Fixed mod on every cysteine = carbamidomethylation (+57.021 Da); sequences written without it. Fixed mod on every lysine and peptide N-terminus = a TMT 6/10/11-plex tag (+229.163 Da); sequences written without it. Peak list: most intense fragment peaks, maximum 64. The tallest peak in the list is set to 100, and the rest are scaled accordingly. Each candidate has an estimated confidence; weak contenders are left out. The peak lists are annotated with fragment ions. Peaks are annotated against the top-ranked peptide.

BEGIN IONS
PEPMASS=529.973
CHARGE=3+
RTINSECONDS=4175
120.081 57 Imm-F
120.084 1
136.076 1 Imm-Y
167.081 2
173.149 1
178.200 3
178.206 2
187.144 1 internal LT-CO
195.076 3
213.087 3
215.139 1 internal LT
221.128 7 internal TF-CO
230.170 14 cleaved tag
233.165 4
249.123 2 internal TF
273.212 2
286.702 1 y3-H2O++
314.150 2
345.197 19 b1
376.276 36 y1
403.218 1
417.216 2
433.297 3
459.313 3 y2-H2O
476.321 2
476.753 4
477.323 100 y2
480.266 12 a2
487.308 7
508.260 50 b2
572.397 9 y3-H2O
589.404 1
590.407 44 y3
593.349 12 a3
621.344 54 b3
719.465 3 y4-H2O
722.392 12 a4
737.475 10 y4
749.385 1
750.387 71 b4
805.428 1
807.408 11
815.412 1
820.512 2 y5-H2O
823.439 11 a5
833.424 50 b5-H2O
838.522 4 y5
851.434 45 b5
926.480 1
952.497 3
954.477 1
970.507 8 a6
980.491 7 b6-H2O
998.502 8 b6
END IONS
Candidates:
- DYLETFLTK, probability 0.99
Mods: only the fixed ones; Monoisotopic mass: 1586.8962 Da; Cleavages seen: 8 of 8; Species: Mus musculus; Neutral mass: 1586.897 Da

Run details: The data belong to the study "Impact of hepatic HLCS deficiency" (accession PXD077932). The sample was sourced from Mus musculus. Experimental condition: run type: fraction series; material: liver; genotype: Hlcs floxed; time: 24 h fasted; tmt mix: eGFP-injected control and iCre-injected Hlcs liver knockout; fraction: 11. The enzyme used for digestion was trypsin. Mass spectrometer Orbitrap Fusion Lumos, fragmentation HCD.